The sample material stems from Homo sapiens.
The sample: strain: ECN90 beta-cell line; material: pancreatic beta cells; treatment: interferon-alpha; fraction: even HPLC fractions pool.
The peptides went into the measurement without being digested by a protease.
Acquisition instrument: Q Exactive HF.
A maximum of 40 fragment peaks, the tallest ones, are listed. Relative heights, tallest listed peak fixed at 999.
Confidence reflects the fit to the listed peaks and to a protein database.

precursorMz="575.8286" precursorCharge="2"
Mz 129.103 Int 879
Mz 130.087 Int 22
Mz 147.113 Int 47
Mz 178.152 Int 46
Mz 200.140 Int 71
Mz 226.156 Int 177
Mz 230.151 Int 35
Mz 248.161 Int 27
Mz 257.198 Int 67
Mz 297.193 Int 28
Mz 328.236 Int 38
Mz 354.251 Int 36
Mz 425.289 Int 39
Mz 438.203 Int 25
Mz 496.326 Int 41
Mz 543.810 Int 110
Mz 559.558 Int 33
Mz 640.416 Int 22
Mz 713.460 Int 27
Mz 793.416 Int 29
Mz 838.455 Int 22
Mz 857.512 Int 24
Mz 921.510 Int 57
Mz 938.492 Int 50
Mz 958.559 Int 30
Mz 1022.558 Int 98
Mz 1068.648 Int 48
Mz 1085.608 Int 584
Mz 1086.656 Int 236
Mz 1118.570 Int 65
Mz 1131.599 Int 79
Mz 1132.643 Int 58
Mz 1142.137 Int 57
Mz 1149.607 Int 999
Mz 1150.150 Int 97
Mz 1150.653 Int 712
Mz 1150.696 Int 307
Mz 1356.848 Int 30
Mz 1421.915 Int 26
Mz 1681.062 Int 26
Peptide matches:
- KTKELIGSM(ox)K - strong, 90%
Monoisotopic mass: 1149.6427 Da | Precursor error: -0.1 ppm | Matched intensity: 37% | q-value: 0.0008 | Source protein: U3 small nucleolar RNA-associated protein 18 homolog (UTP18, Q9Y5J1) | Taxon: Homo sapiens | Order not shown by the fragments: E4-I6, G7-S8
Fragment ions:
y1-H2O+: 129.103
y1-NH3+: 130.087
y1+: 147.113
b2+: 230.151
y4+: 438.203
b6+: 713.460
y7+: 793.416
b8+: 857.512
y8+: 921.510
y9-CH4SO+: 958.559
y9+: 1022.558
precursor+: 1150.653